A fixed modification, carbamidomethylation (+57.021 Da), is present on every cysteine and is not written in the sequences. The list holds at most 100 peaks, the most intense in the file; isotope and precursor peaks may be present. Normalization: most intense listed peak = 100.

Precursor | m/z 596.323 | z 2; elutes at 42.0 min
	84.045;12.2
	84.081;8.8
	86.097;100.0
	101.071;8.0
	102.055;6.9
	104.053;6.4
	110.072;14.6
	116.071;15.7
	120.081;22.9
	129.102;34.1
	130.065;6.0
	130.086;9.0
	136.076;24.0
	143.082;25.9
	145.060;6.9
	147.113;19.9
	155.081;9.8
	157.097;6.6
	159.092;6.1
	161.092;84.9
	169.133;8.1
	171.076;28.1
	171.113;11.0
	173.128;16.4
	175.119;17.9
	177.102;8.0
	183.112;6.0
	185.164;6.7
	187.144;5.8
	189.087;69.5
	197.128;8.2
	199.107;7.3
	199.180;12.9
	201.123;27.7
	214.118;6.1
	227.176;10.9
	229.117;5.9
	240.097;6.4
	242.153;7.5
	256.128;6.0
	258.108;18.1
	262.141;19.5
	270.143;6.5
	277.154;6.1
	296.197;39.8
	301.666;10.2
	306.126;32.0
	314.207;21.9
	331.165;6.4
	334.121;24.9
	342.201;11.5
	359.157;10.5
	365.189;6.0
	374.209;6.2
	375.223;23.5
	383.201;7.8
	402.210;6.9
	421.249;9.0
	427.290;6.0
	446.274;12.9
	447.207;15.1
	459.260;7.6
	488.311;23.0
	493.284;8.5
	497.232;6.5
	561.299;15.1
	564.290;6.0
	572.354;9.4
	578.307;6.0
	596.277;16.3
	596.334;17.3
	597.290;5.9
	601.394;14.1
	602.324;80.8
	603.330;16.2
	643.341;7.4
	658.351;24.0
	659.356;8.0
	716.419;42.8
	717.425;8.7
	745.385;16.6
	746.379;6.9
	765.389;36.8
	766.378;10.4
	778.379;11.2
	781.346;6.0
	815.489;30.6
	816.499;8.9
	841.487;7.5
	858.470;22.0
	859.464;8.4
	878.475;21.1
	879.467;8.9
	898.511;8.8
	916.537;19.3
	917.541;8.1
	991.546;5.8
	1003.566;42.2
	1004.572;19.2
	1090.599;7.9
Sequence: TSSTVDILLDK
Conf.: probable, 90%
Alternatives: none found
Modified residues: none; Monoisotopic mass: 1190.6394 Da; Share of listed intensity explained: 41%; Cleavages seen: 10 of 10; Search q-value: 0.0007; Protein: Probable glycerol kinase (PSYICH_LOCUS7912, A0A9P0CYW9); Location: 111-121; Residues whose order the peaks leave open: none
Ions assigned:
  84.081 imm K-NH3
  86.097 imm L/I
  129.102 y1-H2O
  130.086 y1-NH3
  147.113 y1
  161.092 a2
  171.076 b2-H2O
  189.087 b2
  258.108 b3-H2O
  262.141 y2
  342.201 int DIL
  359.157 b4-H2O
  375.223 y3
  488.311 y4
  493.284 y9-H2O(2+)
  601.394 y5
  716.419 y6
  717.425 y6 isotope
  815.489 y7
  816.499 y7 isotope
  916.537 y8
  917.541 y8 isotope
  1003.566 y9
  1004.572 y9 isotope
  1090.599 y10

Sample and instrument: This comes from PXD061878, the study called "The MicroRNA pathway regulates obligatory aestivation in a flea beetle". The sample analysed here came from Psylliodes chrysocephalus. The study asks whether the microRNA pathway regulates obligatory summer dormancy (aestivation) in the cabbage stem flea beetle. Female adults fed dsRNA against Dicer-1 and Drosha, or control dsRNA against GFP, were sampled before aestivation (5 days) and during aestivation (15 days), with controls also at 30 days. Whole-body proteomes were compared by label-free quantification. Sample details: material: whole body, adult females (pool of 4). The digest was prepared with trypsin. Spectra were acquired by HCD fragmentation; the instrument was Q Exactive.